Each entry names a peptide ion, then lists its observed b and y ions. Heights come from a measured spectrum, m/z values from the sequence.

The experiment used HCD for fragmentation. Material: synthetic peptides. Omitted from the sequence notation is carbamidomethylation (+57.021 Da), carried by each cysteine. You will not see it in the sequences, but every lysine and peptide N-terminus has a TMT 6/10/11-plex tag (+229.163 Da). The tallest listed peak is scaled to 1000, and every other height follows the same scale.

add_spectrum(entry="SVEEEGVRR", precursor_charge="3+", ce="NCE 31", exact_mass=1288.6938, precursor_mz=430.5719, mz_values=[175.119, 244.159, 308.680, 317.202, 373.201, 416.271, 487.310, 545.313, 558.298, 674.356, 803.398, 860.420], intensity_values=[460, 940, 1000, 80, 580, 310, 60, 730, 350, 630, 200, 50], assignment=["y1", "y4++", "y5++", "b1", "y6++", "b2", "y4", "b3", "b8++", "b4", "b5", "b6"])

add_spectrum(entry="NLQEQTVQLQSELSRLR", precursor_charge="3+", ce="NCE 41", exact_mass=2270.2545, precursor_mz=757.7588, mz_values=[175.119, 288.203, 322.714, 344.213, 430.751, 457.297, 494.780, 531.336, 551.322, 585.356, 615.352, 644.420, 714.398, 715.410, 773.463, 779.439, 842.457, 843.960, 860.495, 943.505, 964.532, 988.553, 1042.573, 1049.079, 1101.637, 1170.632, 1229.696], intensity_values=[590, 150, 160, 610, 50, 690, 60, 40, 50, 1000, 60, 100, 760, 230, 40, 80, 550, 60, 130, 410, 80, 130, 190, 80, 80, 140, 50], assignment=["y1", "y2", "y5++", "b1", "y7++", "b2", "y8++", "y4", "y9++", "b3", "y10++", "y5", "b4", "y12++", "y6", "y13++", "b5", "y14++", "y7", "b6", "y16++", "y8", "b7", "b16++", "y9", "b8", "y10"])

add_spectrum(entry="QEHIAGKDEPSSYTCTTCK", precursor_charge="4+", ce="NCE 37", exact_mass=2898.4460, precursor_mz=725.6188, mz_values=[268.657, 312.669, 358.229, 369.211, 376.276, 404.729, 446.591, 487.271, 489.605, 521.956, 536.306, 550.967, 624.330, 637.354, 669.383, 733.904, 737.414, 738.402, 808.451, 825.946, 869.462, 898.432, 950.994, 1001.518], intensity_values=[110, 370, 90, 130, 470, 90, 210, 150, 380, 150, 930, 140, 380, 1000, 520, 940, 140, 710, 100, 110, 200, 340, 160, 190], assignment=["y2++", "b3++", "b1", "b4++", "y1", "b5++", "b8+++", "b2", "b9+++", "b10+++", "y2", "b11+++", "b3", "y3", "b8++", "b9++", "b4", "y4", "b5", "b11++", "b12++", "y5", "b13++", "b14++"])

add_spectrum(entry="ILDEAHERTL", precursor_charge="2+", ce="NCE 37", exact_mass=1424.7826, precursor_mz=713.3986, mz_values=[132.102, 233.150, 343.254, 389.251, 454.756, 456.338, 518.293, 519.277, 542.275, 571.365, 597.327, 647.851, 655.352, 700.408, 726.389, 771.445, 855.432, 908.504, 970.459, 1037.547, 1083.543], intensity_values=[10, 60, 790, 450, 290, 230, 110, 250, 20, 1000, 300, 80, 110, 470, 380, 540, 680, 110, 220, 100, 350], assignment=["y1", "y2", "b1", "y3", "b6++", "b2", "y4", "b7++", "y9++", "b3", "b8++", "b9++", "y5", "b4", "y6", "b5", "y7", "b6", "y8", "b7", "y9"])

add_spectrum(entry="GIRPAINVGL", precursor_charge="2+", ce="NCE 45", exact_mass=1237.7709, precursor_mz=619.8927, mz_values=[132.102, 189.123, 287.192, 288.192, 362.737, 400.276, 419.279, 476.301, 476.801, 525.835, 554.345, 556.377, 653.430, 683.409, 724.467, 837.551, 839.510, 951.594, 952.594], intensity_values=[384, 384, 315, 82, 425, 425, 178, 1000, 534, 68, 82, 151, 68, 55, 110, 68, 27, 247, 151], assignment=["y1", "y2", "b1", "y3", "b5++", "b2", "b6++", "b7++", "y9++", "b8++", "b9++", "b3", "b4", "y7", "b5", "b6", "y8", "b7", "y9"])

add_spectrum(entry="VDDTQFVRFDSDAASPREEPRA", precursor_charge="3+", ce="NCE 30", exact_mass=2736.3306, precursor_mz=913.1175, mz_values=[329.239, 343.209, 427.728, 444.266, 472.251, 506.762, 542.281, 559.292, 595.822, 643.310, 726.870, 774.358, 788.399, 827.899, 863.418, 898.936, 935.467, 942.452, 1069.029, 1083.554, 1090.030, 1133.551, 1147.543, 1198.072, 1198.581, 1285.613, 1452.732, 1654.791], intensity_values=[60, 1000, 40, 160, 70, 40, 690, 300, 40, 230, 360, 20, 20, 440, 100, 30, 40, 40, 30, 130, 130, 50, 60, 540, 490, 50, 80, 100], assignment=["b1", "y3", "y7++", "b2", "y4", "y9++", "y10++", "b3", "b8++", "y12++", "b10++", "y14++", "b5", "b12++", "b13++", "b14++", "b6", "b15++", "b17++", "y10", "y19++", "b18++", "y20++", "b19++", "y11", "y12", "b10", "b12"])

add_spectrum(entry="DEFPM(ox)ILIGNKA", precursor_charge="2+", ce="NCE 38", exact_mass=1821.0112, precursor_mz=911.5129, mz_values=[345.197, 447.313, 474.240, 561.356, 601.362, 618.377, 621.308, 718.361, 731.461, 844.545, 865.396, 957.629, 978.480, 1091.564], intensity_values=[580, 150, 1000, 110, 20, 410, 490, 80, 180, 130, 40, 40, 20, 10], assignment=["b1", "y2", "b2", "y3", "y9++", "y4", "b3", "b4", "y5", "y6", "b5", "y7", "b6", "b7"])

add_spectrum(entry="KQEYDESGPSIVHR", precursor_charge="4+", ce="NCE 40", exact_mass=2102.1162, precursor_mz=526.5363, mz_values=[156.593, 175.119, 206.127, 294.218, 312.178, 354.711, 358.247, 383.222, 411.246, 422.768, 504.300, 524.330, 561.813, 587.428, 611.362, 626.335, 669.851, 698.361, 708.415, 746.888, 765.437, 790.404, 844.529, 852.469], intensity_values=[20, 260, 20, 20, 160, 80, 80, 20, 340, 330, 140, 190, 1000, 20, 400, 370, 200, 340, 120, 20, 60, 30, 10, 20], assignment=["y2++", "y1", "y3++", "b1++", "y2", "y6++", "b2++", "y7++", "y3", "b3++", "b4++", "y4", "b5++", "b1", "y5", "b6++", "b7++", "b8++", "y6", "b9++", "y7", "b10++", "b3", "y8"])

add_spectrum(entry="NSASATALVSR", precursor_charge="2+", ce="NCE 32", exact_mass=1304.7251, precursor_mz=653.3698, mz_values=[175.119, 262.151, 344.213, 361.219, 431.245, 502.282, 545.341, 589.314, 646.388, 660.351, 717.425, 761.399, 804.457, 832.436, 875.495, 945.520, 962.527, 1044.589, 1131.621], intensity_values=[470, 80, 380, 90, 230, 190, 90, 190, 130, 250, 170, 360, 320, 1000, 390, 860, 640, 360, 330], assignment=["y1", "y2", "b1", "y3", "b2", "b3", "y5", "b4", "y6", "b5", "y7", "b6", "y8", "b7", "y9", "b8", "y10", "b9", "b10"])

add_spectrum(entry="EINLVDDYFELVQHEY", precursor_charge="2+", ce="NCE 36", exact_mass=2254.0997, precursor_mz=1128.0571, mz_values=[182.081, 359.213, 448.183, 472.297, 576.241, 586.340, 675.310, 699.424, 788.394, 798.492, 913.519, 917.436, 972.999, 1028.546, 1037.520, 1064.505, 1191.609, 1227.568, 1338.678, 1467.720, 1580.805, 1679.873], intensity_values=[20, 530, 730, 280, 100, 570, 70, 660, 40, 540, 390, 20, 10, 1000, 20, 10, 460, 10, 120, 230, 70, 20], assignment=["y1", "b1", "y3", "b2", "y4", "b3", "y5", "b4", "y6", "b5", "b6", "y7", "b14++", "b7", "b15++", "y8", "b8", "y9", "b9", "b10", "b11", "b12"])

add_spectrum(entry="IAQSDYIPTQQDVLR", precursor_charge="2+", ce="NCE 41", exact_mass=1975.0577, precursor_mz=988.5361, mz_values=[175.119, 288.203, 343.254, 387.271, 414.291, 502.298, 542.350, 629.382, 630.357, 744.409, 758.416, 859.463, 907.472, 956.516, 1020.556, 1069.600, 1232.663, 1347.690, 1434.722, 1633.818], intensity_values=[710, 120, 700, 540, 380, 80, 200, 60, 70, 1000, 40, 40, 440, 300, 190, 60, 240, 50, 40, 60], assignment=["y1", "y2", "b1", "y3", "b2", "y4", "b3", "b4", "y5", "b5", "y6", "y7", "b6", "y8", "b7", "y9", "y10", "y11", "y12", "y14"])

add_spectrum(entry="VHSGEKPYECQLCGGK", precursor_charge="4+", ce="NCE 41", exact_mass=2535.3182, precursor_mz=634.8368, mz_values=[217.152, 233.652, 277.168, 305.679, 325.678, 329.239, 366.222, 370.200, 376.276, 398.573, 433.297, 452.927, 466.298, 490.319, 495.942, 548.829, 553.330, 597.356, 610.351, 650.349, 678.887, 739.394, 743.409, 763.433, 823.424, 887.453, 891.492, 1051.523, 1096.651, 1180.565], intensity_values=[30, 70, 50, 50, 60, 240, 260, 90, 200, 110, 270, 70, 190, 870, 120, 1000, 50, 60, 40, 780, 140, 140, 330, 150, 110, 100, 20, 10, 20, 10], assignment=["y2++", "b2++", "b3++", "b4++", "y4++", "b1", "b6+++", "b5++", "y1", "b7+++", "y2", "b8+++", "b2", "y3", "b9+++", "b6++", "b3", "b7++", "b4", "y4", "b8++", "b5", "b9++", "y5", "b10++", "b11++", "y6", "y7", "b6", "y8"])